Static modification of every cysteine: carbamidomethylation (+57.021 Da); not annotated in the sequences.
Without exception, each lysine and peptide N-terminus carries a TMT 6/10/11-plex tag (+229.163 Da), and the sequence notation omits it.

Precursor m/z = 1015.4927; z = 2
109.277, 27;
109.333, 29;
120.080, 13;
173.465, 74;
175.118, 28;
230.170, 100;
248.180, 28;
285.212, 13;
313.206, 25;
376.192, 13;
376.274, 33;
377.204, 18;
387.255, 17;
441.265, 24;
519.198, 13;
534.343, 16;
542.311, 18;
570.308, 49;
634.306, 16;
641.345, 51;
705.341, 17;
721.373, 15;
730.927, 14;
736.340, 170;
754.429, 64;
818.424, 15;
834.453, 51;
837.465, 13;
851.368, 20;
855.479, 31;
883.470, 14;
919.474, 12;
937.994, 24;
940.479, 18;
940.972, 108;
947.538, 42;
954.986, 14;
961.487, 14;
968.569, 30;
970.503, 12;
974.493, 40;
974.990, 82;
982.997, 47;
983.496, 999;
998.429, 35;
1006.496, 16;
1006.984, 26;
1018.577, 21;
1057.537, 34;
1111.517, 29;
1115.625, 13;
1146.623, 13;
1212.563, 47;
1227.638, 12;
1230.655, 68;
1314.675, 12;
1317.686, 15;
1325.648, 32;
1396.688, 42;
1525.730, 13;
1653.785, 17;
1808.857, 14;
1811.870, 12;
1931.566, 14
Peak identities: {"y1": 175.118, "y3": 376.192, "y6": 736.340, "y7": 851.368, "y8": 998.429, "y9": 1111.517, "y10": 1212.563, "y11": 1325.648, "y12": 1396.688, "y13": 1525.730, "y14": 1653.785, "b1": 377.204, "b3": 634.306, "b4": 705.341, "b5": 818.424, "b6": 919.474, "y4-NH3": 519.198, "b2-CH4SO": 441.265, "b3-CH4SO": 570.308, "b4-CH4SO": 641.345, "b5-CH4SO": 754.429, "b6-CH4SO": 855.479, "b8-CH4SO": 1115.625, "b9-CH4SO": 1230.655, "b10-CH4SO": 1317.686, "prec-CH4SO++": 983.496, "prec-H2O++": 1006.496, "prec-NH3++": 1006.984, "F immonium": 120.080, "intact tag": 230.170}
Proposed sequence: M[+15.9949]QEALTLFDSICNSR (firm, 99%)
PTMs: oxidation on M1; Elemental formula: C82[13C]4H141N22[15N]O29S2; Monoisotopic mass: 2028.9812 Da; Bond coverage: 11 of 14; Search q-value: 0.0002; Protein match: Uncharacterized protein (CTHT_0022920, G0S4I2); Protein positions: 243-257; Taxon: Chaetomium thermophilum; Observed mass: 2028.971 Da; Residues the ladder does not order: S10-C12, N13-S14

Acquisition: Sample organism: Thermochaetoides thermophila. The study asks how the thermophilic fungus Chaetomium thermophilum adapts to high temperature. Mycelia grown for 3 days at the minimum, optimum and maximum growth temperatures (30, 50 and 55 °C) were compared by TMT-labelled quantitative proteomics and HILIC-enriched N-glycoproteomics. The sample: strain: CGMCC 3.17990; material: mycelium; medium: CCM medium; time: 3 days growth; temperature: 30, 50 and 55 °C mixed in one TMT set; fraction: 9. The enzyme used for digestion was trypsin. The measurements used Q Exactive Plus as the mass spectrometer and HCD for fragmentation.